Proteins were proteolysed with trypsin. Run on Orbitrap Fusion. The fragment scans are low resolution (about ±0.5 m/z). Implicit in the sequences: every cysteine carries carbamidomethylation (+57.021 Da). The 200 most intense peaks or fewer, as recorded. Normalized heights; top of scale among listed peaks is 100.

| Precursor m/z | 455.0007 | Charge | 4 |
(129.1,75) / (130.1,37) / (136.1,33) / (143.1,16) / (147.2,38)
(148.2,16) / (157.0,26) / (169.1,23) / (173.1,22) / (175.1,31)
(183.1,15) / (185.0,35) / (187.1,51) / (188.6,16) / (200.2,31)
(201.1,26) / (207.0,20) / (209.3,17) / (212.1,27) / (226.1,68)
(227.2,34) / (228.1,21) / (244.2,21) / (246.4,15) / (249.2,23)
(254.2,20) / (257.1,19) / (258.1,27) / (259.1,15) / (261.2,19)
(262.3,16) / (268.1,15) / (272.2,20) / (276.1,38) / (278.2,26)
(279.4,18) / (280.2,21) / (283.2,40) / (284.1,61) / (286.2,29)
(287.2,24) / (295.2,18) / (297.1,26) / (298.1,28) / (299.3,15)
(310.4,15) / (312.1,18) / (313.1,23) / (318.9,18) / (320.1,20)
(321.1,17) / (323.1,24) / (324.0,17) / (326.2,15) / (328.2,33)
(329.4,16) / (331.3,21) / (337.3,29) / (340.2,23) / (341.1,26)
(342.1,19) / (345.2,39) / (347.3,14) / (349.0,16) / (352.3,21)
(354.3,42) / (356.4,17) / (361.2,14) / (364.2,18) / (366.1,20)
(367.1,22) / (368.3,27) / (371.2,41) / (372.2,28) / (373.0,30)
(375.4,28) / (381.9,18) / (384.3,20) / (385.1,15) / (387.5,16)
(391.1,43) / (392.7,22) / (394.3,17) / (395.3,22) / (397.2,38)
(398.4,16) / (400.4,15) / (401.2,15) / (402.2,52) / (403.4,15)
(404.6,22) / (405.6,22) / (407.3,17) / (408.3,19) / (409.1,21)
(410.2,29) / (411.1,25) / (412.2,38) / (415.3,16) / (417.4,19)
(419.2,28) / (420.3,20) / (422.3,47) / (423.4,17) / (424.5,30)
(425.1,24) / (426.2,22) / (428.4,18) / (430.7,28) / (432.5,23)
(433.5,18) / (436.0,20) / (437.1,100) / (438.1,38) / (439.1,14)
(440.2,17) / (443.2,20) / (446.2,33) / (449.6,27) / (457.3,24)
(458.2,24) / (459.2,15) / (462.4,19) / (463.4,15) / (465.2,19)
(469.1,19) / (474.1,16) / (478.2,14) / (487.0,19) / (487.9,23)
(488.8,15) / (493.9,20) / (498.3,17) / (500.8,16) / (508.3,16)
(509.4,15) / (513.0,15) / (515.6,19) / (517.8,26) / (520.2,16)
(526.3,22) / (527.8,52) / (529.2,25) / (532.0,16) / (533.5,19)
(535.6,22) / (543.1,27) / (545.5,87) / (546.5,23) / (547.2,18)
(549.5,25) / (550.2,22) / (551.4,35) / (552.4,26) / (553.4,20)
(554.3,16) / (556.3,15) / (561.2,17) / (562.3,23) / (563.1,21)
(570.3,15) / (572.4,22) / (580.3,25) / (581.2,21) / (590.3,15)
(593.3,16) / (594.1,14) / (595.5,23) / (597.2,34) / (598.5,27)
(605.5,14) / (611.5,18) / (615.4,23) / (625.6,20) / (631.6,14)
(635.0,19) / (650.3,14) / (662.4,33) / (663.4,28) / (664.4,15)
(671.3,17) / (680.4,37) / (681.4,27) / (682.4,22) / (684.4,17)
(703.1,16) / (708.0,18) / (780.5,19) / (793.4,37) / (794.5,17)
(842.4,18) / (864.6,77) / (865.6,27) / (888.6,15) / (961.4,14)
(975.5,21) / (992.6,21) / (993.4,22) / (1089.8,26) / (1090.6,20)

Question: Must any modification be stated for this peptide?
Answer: No.

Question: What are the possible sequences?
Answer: AGTVTANIPQAIEEFKK
Confidence: 98%

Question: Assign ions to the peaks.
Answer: y1 = 147.2, y3 = 422.3, y4 = 551.4, y5 = 680.4, y6 = 793.4, y7 = 864.6, y8 = 992.6, y9++ = 545.5, b2 = 129.1, b7 = 615.4, b11++ = 513.0, b5-H2O = 412.2, y3 iso1 = 423.4, y7 iso1 = 865.6